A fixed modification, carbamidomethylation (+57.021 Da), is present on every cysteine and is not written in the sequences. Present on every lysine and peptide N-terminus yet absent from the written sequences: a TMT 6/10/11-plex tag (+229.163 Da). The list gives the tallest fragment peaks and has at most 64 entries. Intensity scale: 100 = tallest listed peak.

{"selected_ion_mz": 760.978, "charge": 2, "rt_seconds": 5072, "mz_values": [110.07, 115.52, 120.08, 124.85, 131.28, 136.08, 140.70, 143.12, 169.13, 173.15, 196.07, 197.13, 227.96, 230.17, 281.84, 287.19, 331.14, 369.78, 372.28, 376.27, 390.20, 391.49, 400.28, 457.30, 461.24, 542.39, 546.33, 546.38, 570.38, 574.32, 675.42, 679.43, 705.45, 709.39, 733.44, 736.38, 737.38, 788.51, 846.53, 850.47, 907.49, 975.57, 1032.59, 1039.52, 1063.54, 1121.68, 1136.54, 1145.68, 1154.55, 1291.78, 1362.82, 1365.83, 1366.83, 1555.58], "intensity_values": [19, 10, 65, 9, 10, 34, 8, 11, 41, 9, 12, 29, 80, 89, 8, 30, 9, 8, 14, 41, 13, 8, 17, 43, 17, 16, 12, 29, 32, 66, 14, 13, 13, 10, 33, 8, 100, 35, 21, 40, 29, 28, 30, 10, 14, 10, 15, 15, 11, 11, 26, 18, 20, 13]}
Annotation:
imm(Y)	136.08
cleaved tag	230.17
b1	287.19
a2	372.28
y1	376.27
b2	400.28
b3	457.30
a4	542.39
y3	546.38
b4	570.38
y4	675.42
a5	705.45
b5	733.44
y5	788.51
b6	846.53
b7	975.57
b8	1032.59
y8	1121.68
b9	1145.68
Best candidate: GLGIYLEGLK
Assignment confidence: near certain
Also possible: n/a
Calculated monoisotopic mass: 1519.9380 Da
Intensity explained: 41%
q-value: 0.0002
Source protein: Enoyl-CoA delta isomerase 1, mitochondrial (Dmel\CG4598, Q9VL68)
Protein positions: 266-275
Species: Drosophila melanogaster
Observed mass: 1519.941 Da

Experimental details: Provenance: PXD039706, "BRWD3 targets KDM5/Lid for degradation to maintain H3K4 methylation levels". Sample source (organism): Drosophila melanogaster. Experimental condition: material: embryos; time: 18-24 h after egg laying; extract: anti-HA immunoprecipitation; mixed conditions: BRWD3-HA IP and Oregon-R control IP, 3 replicates each. Digest: trypsin. Instrument: Orbitrap Fusion; fragmentation: HCD.